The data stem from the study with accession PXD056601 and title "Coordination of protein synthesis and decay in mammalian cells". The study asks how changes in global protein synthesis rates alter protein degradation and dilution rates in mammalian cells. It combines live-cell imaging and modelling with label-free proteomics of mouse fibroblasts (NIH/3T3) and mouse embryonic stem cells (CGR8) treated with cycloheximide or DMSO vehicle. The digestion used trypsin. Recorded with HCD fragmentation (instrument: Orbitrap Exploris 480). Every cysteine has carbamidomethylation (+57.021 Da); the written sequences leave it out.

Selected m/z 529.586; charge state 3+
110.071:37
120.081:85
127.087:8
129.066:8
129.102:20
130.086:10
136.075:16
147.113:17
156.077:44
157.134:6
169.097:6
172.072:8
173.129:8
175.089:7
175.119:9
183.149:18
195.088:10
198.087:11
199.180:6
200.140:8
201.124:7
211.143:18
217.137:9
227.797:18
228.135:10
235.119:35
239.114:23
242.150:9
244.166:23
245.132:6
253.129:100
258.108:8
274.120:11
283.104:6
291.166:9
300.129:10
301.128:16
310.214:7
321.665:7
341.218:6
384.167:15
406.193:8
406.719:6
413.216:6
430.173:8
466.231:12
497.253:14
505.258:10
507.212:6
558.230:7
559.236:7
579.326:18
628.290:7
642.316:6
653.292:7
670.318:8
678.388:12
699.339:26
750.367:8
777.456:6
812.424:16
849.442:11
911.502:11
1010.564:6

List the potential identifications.
GNQLQEFAAMLMPH, probability 0.99

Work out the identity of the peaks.
mz,ion
110.07,H immonium
120.08,F immonium
156.08,y(1)
172.07,b(2)
217.14,internal ML-CO
235.12,y(2)-H2O
242.15,internal QL
245.13,internal ML
253.13,y(2)
258.11,internal QE
274.12,internal AAM
283.10,b(3)-NH3
300.13,b(3)
384.17,y(3)
413.22,b(4)
497.25,y(4)
628.29,y(5)
642.32,a(6)
653.29,b(6)-NH3
670.32,b(6)
699.34,y(6)

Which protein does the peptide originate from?
COP9 signalosome complex subunit 4 (Cops4, O88544), residues 275 to 288.

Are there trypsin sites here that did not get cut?
No site was missed.

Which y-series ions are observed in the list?
y1, y2, y3, y4, y5 and y6.